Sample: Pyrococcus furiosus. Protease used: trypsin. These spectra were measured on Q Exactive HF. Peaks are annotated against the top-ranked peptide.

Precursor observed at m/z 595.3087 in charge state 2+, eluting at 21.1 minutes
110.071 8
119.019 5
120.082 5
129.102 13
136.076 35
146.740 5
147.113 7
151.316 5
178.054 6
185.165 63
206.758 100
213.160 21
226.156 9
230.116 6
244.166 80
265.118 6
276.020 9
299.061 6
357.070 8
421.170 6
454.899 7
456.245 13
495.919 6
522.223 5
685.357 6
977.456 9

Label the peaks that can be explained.
y(1)-H2O: 129.10
Imm-Y: 136.08
y(1): 147.11
a(2): 185.17
b(2): 213.16
y(2)-H2O: 226.16
y(2): 244.17
int YEQ: 421.17
y(4): 456.25
int YEQT: 522.22
y(6): 685.36
y(8): 977.46

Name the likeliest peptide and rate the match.
- LVYEQTPDPK, 99%